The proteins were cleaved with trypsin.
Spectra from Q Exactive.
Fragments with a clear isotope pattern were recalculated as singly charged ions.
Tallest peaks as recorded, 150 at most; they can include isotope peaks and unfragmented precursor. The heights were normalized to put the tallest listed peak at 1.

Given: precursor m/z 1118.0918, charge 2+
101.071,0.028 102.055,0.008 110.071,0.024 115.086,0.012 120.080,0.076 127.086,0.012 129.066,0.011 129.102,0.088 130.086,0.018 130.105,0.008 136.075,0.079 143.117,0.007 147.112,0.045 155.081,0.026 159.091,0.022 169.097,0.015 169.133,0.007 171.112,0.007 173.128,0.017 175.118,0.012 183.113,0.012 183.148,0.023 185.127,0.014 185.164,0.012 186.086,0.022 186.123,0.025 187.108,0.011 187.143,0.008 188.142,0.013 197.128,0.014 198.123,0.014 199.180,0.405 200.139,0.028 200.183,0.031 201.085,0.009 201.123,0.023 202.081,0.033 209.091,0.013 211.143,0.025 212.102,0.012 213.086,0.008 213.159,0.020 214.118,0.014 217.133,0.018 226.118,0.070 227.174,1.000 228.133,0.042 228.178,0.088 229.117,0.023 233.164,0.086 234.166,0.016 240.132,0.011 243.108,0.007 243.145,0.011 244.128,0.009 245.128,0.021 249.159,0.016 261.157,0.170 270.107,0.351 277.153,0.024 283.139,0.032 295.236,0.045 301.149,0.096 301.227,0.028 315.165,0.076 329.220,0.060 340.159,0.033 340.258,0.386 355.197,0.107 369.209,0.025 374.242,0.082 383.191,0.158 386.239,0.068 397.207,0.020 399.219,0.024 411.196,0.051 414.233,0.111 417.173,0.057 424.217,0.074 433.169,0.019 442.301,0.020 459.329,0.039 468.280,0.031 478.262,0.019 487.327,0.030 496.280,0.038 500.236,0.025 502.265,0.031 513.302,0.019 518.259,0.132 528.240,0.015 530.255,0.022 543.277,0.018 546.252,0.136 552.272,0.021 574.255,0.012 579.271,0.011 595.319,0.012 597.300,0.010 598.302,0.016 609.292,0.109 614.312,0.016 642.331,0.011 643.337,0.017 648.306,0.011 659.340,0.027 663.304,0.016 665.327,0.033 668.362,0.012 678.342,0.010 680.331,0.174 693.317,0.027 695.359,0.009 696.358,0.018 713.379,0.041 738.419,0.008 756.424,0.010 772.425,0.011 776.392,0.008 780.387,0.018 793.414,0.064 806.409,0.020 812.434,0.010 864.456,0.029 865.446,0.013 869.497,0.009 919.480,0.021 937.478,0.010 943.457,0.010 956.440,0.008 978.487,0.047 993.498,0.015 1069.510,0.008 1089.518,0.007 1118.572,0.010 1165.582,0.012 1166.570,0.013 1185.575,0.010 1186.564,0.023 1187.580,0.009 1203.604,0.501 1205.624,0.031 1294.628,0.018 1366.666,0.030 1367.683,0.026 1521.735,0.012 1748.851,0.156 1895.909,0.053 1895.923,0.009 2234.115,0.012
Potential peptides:
* IIIFPGDLYPQNAIAGQYNK, probability 99%
Modified residues: none
Bond coverage: 15 of 19
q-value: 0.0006
Residues whose order the peaks leave open: P5-D7, P10-Q11
Fragment ions: 147.112 y1, 261.157 y2, 424.217 y3, 552.272 y4, 609.292 y5, 680.331 y6, 793.414 y7, 864.456 y8, 978.487 y9, 1203.604 y11, 1366.666 y12, 1748.851 y16, 1895.909 y17, 227.174 b2, 340.258 b3, 487.327 b4, 756.424 b7, 869.497 b8, 129.102 y1-18, 130.086 y1-17, 243.145 y2-18, 244.128 y2-17, 663.304 y6-17, 776.392 y7-17, 1089.518 y10-17, 1186.564 y11-17, 738.419 b7-18, 199.180 a2, 459.329 a4, 127.086 internal PG-28, 129.066 internal AG, 155.081 internal PG, 185.127 internal AI, 186.086 internal NA, 198.123 internal PQ-28, 201.123 internal DL-28, 217.133 internal FP-28, 226.118 internal PQ, 229.117 internal DL, 243.108 internal QN, 245.128 internal FP, 249.159 internal LY-28, 270.107 internal PGD, 277.153 internal LY, 340.159 internal PQN, 374.242 internal IIF, 383.191 internal PGDL, 411.196 internal PQNA, 417.173 internal FPGD, 502.265 internal LYPQ, 546.252 internal PGDLY, 595.319 internal PQNAIA, 101.071 imm(Q), 120.080 imm(F), 136.075 imm(Y), 130.105 y1-18 13C, 200.183 a2 13C, 228.178 b2 13C